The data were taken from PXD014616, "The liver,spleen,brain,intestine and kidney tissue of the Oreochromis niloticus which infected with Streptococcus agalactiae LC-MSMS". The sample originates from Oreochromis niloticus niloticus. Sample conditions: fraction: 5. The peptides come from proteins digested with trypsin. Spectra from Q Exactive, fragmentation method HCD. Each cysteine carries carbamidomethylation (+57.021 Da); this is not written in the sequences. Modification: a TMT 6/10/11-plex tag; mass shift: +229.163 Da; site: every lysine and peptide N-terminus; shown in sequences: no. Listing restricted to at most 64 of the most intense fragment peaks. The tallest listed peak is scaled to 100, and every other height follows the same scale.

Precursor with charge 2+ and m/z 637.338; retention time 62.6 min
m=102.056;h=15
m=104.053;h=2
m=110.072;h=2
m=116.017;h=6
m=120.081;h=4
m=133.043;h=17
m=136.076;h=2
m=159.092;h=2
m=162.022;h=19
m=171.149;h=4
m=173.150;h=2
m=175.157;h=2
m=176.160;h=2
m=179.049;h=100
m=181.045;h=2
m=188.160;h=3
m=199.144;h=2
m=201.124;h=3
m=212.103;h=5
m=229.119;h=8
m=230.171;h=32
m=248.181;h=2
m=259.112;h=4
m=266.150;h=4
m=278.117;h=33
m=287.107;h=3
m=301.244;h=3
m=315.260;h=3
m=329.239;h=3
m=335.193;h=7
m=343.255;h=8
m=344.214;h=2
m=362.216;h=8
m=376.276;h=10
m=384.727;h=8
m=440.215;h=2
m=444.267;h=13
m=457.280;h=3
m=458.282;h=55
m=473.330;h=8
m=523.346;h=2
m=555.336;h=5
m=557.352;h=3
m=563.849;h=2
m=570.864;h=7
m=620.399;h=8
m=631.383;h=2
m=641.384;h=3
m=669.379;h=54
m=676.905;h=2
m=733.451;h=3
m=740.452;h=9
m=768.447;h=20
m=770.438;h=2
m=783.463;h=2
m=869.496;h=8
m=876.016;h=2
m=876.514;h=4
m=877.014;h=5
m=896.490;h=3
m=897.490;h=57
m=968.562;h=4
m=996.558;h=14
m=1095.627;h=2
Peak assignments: [(179.049, "y1"), (278.117, "y2"), (343.255, "b1"), (458.282, "b2"), (555.336, "b3"), (669.379, "b4"), (768.447, "b5"), (897.490, "b6"), (996.558, "b7"), (1095.627, "b8"), (315.260, "a1"), (641.384, "a4"), (740.452, "a5"), (869.496, "a6"), (968.562, "a7"), (171.149, "int. VV-CO"), (199.144, "int. VV"), (201.124, "int. VE-CO"), (212.103, "int. PN"), (229.119, "int. VE"), (440.215, "int. PNVE"), (102.056, "imm E"), (133.043, "imm C(cam)"), (230.171, "cleaved tag")]
Candidate peptides: {"LDPNVEVVC": 0.99}
Modified residues: only the fixed ones
Explained intensity: 73%
Backbone bonds with an ion: 8 of 8
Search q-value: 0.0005
Precursor neutral mass: 1272.661 Da
Peptide ends: one end was not made by the enzyme
Order not shown by the fragments: none